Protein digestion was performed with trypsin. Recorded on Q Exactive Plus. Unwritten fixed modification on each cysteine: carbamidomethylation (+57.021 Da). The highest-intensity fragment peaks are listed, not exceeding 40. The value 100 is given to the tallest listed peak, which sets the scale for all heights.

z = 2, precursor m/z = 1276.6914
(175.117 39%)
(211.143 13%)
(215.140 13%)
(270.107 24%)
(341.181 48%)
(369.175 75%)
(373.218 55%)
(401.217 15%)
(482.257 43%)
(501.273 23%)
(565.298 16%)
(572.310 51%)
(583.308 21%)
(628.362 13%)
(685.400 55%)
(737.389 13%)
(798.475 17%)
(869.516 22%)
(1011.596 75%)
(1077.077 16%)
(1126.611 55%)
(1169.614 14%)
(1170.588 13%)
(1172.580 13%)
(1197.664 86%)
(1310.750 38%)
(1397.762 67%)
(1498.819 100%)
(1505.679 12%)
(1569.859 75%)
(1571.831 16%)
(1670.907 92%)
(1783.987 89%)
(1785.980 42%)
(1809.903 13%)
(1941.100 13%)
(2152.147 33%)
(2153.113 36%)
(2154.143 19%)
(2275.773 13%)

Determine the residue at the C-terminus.
It is arginine (R).

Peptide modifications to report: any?
No, nothing to report.

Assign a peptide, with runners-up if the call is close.
TLWPDGVLTATSLADAAALLAQPTR
Reliability: 0.99

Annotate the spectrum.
[(1498.819, "y15"), (1670.907, "y17"), (1783.987, "y18"), (1197.664, "y12"), (1569.859, "y16"), (369.175, "int. PDGV"), (1011.596, "y10"), (1397.762, "y14"), (1126.611, "y11"), (373.218, "y3"), (685.400, "y6"), (572.310, "y5"), (482.257, "int. PDGVL"), (175.117, "y1"), (1310.750, "y13"), (2152.147, "y22"), (270.107, "int. PDG"), (501.273, "y4"), (869.516, "y8"), (583.308, "int. PDGVLT"), (798.475, "y7"), (401.217, "b3"), (1169.614, "y23^2"), (215.140, "b2")]

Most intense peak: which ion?
You are looking at y15 at m/z 1498.819, which corresponds to the last 15 residues (TSLADAAALLAQPTR), charge 1+.

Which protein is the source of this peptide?
dihydrofolate reductase (PTTT1_LOCUS4579, A0A8J9SVR0), residues 59 to 83.

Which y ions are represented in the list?
y1, y3, y4, y5, y6, y7, y8, y10, y11, y12, y13, y14, y15, y16, y17, y18, y22 and y23.

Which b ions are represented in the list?
b2 and b3.